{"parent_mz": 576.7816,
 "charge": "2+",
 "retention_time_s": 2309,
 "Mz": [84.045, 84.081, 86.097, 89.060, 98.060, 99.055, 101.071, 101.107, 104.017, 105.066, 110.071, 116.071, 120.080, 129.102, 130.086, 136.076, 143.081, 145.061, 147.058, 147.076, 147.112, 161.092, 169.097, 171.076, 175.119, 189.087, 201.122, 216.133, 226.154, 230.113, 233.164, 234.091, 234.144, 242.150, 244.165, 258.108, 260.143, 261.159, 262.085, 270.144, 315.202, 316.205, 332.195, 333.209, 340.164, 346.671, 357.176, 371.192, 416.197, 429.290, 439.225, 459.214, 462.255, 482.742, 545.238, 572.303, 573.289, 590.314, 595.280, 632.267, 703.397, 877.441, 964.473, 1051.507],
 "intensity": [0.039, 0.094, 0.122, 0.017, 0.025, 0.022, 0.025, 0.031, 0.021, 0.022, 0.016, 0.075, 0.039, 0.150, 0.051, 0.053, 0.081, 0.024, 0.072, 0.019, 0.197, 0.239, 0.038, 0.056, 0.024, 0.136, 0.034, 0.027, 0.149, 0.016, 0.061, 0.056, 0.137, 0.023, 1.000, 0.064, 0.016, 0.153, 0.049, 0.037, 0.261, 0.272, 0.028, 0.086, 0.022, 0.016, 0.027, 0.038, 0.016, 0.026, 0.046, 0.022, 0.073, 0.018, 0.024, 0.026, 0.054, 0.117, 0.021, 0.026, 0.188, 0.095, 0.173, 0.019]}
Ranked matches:
* TSSC[Propionamide]LQEVSK - 0.90
Modified residues: propionamide on C4; Theoretical neutral mass: 1151.5492 Da; Mass error: -0.5 ppm; Cleavages seen: 9 of 9; From protein: Deoxynucleoside triphosphate triphosphohydrolase SAMHD1 (Samhd1, Q60710); Location: 642-651; Neutral mass: 1151.549 Da
Assigned peaks:
imm(E-H2O)	84.05
imm(K-NH3)	84.08
imm(L/I)	86.10
imm(Q)	101.07
imm(K)	101.11
y1-H2O+	129.10
y1-NH3+	130.09
y1+	147.11
a2+	161.09
b2-H2O+	171.08
b2+	189.09
y2-H2O+	216.13
internal-SC[Propionamide]-CO	234.09
y2+	234.14
internal-LQ	242.15
b3-H2O+	258.11
internal-SC[Propionamide]	262.09
y3-H2O+	315.20
y3+	333.21
internal-QEV	357.18
internal-LQE	371.19
internal-C[Propionamide]LQ	416.20
y7++	439.23
y4+	462.26
y8++	482.74
b5-H2O+	545.24
y5-H2O+	572.30
y5-NH3+	573.29
y5+	590.31
y6+	703.40
y7+	877.44
y8+	964.47
y9+	1051.51

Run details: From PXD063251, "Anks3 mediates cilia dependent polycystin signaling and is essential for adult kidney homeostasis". The sample comes from Mus musculus. The sample: strain: Pkd1 flox/flox; Pax8rtTA; TetOCre; material: primary kidney cell culture; extract: anti-Anks3 immunoprecipitate, 75 kDa gel band. Peptides were generated by digestion with trypsin. Run on Q Exactive Plus.